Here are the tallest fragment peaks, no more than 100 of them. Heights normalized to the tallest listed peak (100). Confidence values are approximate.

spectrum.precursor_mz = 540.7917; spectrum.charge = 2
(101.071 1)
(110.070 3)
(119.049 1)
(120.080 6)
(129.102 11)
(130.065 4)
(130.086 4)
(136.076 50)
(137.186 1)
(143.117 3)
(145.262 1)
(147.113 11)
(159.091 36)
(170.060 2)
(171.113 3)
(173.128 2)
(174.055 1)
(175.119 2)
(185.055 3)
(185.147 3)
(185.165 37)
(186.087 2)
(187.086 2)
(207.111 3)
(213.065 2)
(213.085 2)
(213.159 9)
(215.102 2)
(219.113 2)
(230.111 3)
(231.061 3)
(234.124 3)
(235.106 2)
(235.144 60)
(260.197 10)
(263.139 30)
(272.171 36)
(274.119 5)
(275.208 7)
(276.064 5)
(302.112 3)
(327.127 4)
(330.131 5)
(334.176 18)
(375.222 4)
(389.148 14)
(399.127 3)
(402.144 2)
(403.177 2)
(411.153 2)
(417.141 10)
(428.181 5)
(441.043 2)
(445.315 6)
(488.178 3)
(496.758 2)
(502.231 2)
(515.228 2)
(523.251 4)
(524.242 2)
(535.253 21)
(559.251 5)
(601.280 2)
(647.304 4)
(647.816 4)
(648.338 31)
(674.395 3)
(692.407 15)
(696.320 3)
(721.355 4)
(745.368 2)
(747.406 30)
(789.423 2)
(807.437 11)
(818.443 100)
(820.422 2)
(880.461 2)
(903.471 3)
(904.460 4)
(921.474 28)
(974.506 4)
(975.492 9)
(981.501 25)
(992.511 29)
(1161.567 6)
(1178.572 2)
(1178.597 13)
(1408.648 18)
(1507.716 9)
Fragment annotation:
mz,ion
147.113,y1
260.197,y2
375.222,y3
535.253,y4
648.338,y5
747.406,y6
818.443,y7
981.501,y8
263.139,b2
334.176,b3
129.102,y1-H2O
130.086,y1-NH3
235.144,a2
143.117,int. AV-CO
171.113,int. AV
185.165,int. VI-CO
207.111,int. YA-CO
213.159,int. VI
235.106,int. YA
276.064,int. C(cam)D
389.148,int. IC(cam)D
502.231,int. IC(cam)DL
136.076,Imm-Y
Candidate: VYAVIC(cam)DLK
Reliability: almost certain, 99%
Close rivals: n/a
PTMs: carbamidomethylation on C6
Chemical formula: C49H81N11O14S
Theoretical neutral mass: 1079.5685 Da
Precursor error: +0.3 ppm
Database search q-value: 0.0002
Order taken from the database: none

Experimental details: Sample conditions: material: cells. The protease used was trypsin. The instrument was Orbitrap Fusion Lumos.